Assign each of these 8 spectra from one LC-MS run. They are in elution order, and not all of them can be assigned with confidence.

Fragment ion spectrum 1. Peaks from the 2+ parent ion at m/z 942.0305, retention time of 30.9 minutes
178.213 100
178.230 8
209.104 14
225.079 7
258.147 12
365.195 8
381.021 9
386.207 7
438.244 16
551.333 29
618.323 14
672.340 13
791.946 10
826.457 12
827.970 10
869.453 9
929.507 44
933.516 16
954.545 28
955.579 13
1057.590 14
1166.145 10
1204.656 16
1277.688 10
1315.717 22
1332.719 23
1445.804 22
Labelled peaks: 209.104 int AH | 258.147 y2-NH3 | 386.207 y3-NH3 | 438.244 b4 | 551.333 b5 | 618.323 y5 | 791.946 y13 2+ | 826.457 b7 | 929.507 y8 | 933.516 precursor-NH3 2+ | 954.545 b8 | 1057.590 y9 | 1204.656 y10 | 1315.717 y11-NH3 | 1332.719 y11 | 1445.804 y12
Best match: TKAHIQFKPTLSQQQK
Estimated probability: 90%
PTMs: none
Molecular formula: C84H139N25O24
Explained intensity: 60%

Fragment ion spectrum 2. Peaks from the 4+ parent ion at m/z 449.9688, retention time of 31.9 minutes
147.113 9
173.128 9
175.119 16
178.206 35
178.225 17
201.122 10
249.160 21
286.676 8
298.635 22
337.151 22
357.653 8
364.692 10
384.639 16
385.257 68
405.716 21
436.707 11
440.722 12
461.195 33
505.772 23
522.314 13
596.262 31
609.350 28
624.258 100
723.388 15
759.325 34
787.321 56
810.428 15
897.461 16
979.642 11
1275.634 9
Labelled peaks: 173.128 int LS-CO | 175.119 y1 | 201.122 int LS | 385.257 y3 | 405.716 y7 2+ | 440.722 y8-NH3 2+ | 461.195 b4 | 505.772 y9 2+ | 522.314 y4 | 596.262 a5 | 609.350 y5 | 624.258 b5 | 723.388 y6 | 759.325 a6 | 787.321 b6 | 810.428 y7 | 897.461 y8
Best match: C[Carbamidomethyl]RSGYYLSSNSHPLR
Estimated probability: 99%
PTMs: carbamidomethylation on C1
Molecular formula: C76H117N25O24S
Explained intensity: 72%

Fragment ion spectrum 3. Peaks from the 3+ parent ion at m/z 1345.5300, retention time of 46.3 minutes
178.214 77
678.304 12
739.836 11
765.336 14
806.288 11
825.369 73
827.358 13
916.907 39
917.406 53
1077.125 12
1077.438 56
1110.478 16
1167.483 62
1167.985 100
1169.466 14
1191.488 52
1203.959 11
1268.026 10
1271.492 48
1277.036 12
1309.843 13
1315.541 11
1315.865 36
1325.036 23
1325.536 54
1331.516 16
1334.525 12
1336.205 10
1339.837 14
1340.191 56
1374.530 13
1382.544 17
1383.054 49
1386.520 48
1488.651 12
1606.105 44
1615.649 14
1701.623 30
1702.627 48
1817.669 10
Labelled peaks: 678.304 y6 | 825.369 y7 | 916.907 b16 2+ | 917.406 b16 2+ 13C | 1167.483 b20 2+ | 1167.985 b20 2+ 13C | 1271.492 y11 | 1325.036 b23 2+ | 1325.536 b23 2+ 13C | 1382.544 b24 2+ | 1383.054 b24 2+ 13C | 1386.520 y12 | 1701.623 y15 | 1702.627 y15 13C
Best match: SC[Carbamidomethyl]TDAVGDRRQC[Carbamidomethyl]VPTEPC[Carbamidomethyl]EDAEDDC[Carbamidomethyl]GNDFQC[Carbamidomethyl]GTGR
Estimated probability: 60%
Alternative assignments: something unlisted (40%)

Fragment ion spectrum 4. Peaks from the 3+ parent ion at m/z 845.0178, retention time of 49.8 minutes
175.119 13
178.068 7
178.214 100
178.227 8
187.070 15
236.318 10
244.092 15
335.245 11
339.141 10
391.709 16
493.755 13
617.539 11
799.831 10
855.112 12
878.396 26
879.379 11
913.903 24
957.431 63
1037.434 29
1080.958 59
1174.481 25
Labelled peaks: 175.119 y1 | 187.070 b2 | 244.092 b3 | 493.755 y7 2+ | 878.396 y13 2+ | 913.903 y14 2+ | 957.431 y15 2+ | 1037.434 y16 2+ | 1080.958 y17 2+
Best match: ADGESC[Carbamidomethyl]SASMMYQEGKFC[Carbamidomethyl]YRR
Estimated probability: 90%
PTMs: carbamidomethylation on C6 and carbamidomethylation on C18
Molecular formula: C103H157N31O36S4
Explained intensity: 53%

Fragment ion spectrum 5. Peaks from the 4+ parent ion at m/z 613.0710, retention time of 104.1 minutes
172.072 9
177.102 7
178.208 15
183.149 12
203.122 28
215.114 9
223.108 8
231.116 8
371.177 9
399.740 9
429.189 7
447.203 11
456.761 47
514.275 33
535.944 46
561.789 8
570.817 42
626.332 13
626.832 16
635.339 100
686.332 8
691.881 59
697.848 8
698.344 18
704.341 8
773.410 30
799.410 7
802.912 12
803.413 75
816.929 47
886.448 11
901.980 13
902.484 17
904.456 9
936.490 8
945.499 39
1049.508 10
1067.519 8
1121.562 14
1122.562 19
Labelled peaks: 172.072 b3 | 399.740 y7 2+ | 429.189 b6-H2O | 447.203 b6 | 456.761 y8 2+ | 514.275 y9 2+ | 570.817 y10 2+ | 626.332 y11-H2O 2+ | 626.832 y11-H2O 2+ 13C | 635.339 y11 2+ | 686.332 b9-H2O | 691.881 y12 2+ | 704.341 b9 | 773.410 y13 2+ | 799.410 b10-H2O | 816.929 y14 2+ | 886.448 b11-H2O | 901.980 y16 2+ | 902.484 y16 2+ 13C | 904.456 b11 | 936.490 y17-H2O 2+ | 945.499 y17 2+ | 1049.508 b12-H2O | 1067.519 b12
Best match: GGGAGFISGLSYLELDNPAGNKRR
Estimated probability: 99%
PTMs: none
Molecular formula: C106H169N33O34
Explained intensity: 65%

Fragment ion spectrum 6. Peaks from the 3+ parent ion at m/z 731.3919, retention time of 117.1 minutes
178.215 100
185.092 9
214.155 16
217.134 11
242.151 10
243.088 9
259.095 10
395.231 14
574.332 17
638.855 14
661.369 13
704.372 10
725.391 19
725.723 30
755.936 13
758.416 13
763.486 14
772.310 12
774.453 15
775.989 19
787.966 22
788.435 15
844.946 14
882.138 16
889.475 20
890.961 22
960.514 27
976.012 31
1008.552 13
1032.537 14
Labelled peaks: 214.155 a2 | 242.151 b2 | 259.095 int EE | 395.231 b4-NH3 | 574.332 y6 | 638.855 y13 2+ | 661.369 y7 | 725.391 precursor-H2O 3+ | 725.723 precursor-NH3 3+ | 774.453 y8 | 889.475 y9 | 890.961 y17 2+ | 960.514 y10 | 976.012 y19 2+
Best match: QLGIEEVFTSKADLSGITGAR
Estimated probability: 90%
PTMs: none
Molecular formula: C95H158N26O33
Explained intensity: 46%
From protein: Serpin family A member 3 (SERPINA3, F6SL92)
Residues: 330-350

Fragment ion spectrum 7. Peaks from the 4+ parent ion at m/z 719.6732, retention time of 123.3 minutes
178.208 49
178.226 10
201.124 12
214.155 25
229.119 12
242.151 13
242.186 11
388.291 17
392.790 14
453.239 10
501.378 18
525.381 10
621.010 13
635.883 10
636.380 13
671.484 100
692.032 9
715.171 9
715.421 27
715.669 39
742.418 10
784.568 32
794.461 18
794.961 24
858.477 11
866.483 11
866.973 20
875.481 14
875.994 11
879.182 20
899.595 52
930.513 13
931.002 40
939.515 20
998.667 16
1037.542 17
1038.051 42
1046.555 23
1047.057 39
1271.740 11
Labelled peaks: 201.124 int VE-CO | 214.155 a2 | 229.119 int VE | 242.151 b2 | 242.186 y2-H2O | 388.291 y3 | 392.790 y7 2+ | 453.239 b4-NH3 | 501.378 y4 | 635.883 b11-H2O 2+ | 636.380 b11-NH3 2+ | 671.484 y6 | 715.171 precursor-H2O 4+ | 715.421 precursor-NH3 4+ | 715.669 precursor-NH3 4+ 13C | 784.568 y7 | 794.461 y14 2+ | 794.961 y14 2+ 13C | 866.483 b15-H2O 2+ | 866.973 b15-NH3 2+ | 875.481 b15 2+ | 899.595 y8 | 930.513 b16-H2O 2+ | 931.002 b16-NH3 2+ | 939.515 b16 2+ | 998.667 y9 | 1038.051 b18-NH3 2+ | 1046.555 b18 2+ | 1047.057 b18 2+ 13C | 1271.740 b11-NH3
Best match: QLVEIEKVVLHPNYSQVDIGLIKLK
Estimated probability: 90%
PTMs: none
Molecular formula: C133H223N33O37
Explained intensity: 81%

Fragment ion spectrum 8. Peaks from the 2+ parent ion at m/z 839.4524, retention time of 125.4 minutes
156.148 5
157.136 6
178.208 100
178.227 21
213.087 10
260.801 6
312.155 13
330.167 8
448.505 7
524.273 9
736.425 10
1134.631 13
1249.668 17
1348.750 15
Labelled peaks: 213.087 b2-H2O | 312.155 b3-H2O | 330.167 b3 | 524.273 y4 | 736.425 y6 | 1249.668 y11 | 1348.750 y12
Best match: ETVVDGELVVLYDVK
Estimated probability: 90%
PTMs: none
Molecular formula: C76H124N16O26
Explained intensity: 34%

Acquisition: Sample from Macaca mulatta. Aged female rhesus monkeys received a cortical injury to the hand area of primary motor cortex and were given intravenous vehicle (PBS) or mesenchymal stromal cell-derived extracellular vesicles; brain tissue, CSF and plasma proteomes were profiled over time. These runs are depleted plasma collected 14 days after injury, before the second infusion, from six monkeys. Proteins were digested with trypsin. Mass spectrometer Orbitrap Fusion Lumos, fragmentation HCD.